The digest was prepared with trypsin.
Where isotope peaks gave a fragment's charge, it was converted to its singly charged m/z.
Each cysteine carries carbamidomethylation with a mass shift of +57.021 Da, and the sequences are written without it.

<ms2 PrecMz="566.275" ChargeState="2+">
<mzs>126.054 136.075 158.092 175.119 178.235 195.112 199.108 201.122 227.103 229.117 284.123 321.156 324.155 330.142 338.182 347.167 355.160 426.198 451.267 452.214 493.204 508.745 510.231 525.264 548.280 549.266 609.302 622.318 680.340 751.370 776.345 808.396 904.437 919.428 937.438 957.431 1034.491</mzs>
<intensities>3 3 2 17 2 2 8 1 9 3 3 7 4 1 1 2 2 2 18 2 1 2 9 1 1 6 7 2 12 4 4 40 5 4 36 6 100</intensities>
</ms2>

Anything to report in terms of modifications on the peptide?
No reportable modification.

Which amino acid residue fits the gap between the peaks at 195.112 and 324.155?
Here the gap is 129.043, a match for glutamate (E) with its residue mass of 129.043.

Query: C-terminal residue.
Arginine, symbol R.

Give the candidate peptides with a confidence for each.
PPEGAAVYGDR - 99%

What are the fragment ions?
175.119 is y1+, 347.167 is y3+, 510.231 is y4+, 609.302 is y5+, 680.340 is y6+, 751.370 is y7+, 808.396 is y8+, 937.438 is y9+, 1034.491 is y10+, 195.112 is b2+, 324.155 is b3+, 452.214 is b5+, 622.318 is b7+, 957.431 is b10+, 158.092 is y1-NH3+, 330.142 is y3-NH3+, 493.204 is y4-NH3+, 919.428 is y9-H2O+, 508.745 is y10-H2O++, 199.108 is int PE-CO, 227.103 is int PE, 284.123 is int PEG, 355.160 is int PEGA, 426.198 is int PEGAA, 525.264 is int PEGAAV, 136.075 is Imm-Y

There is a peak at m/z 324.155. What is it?
Assignment for m/z 324.155: b3+, i.e. the first 3 residues (PPE), charge 1+.

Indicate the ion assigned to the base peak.
The peak at m/z 1034.491 is assigned to y10+, which represents the last 10 residues (PEGAAVYGDR), charge 1+.

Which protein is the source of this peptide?
Uncharacterized protein LOC113495595 isoform X1 (LOC113495595, A0A7E5VPD6, Trichoplusia ni), residues 191 to 201.

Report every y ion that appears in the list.
y1, y3, y4, y5, y6, y7, y8, y9 and y10.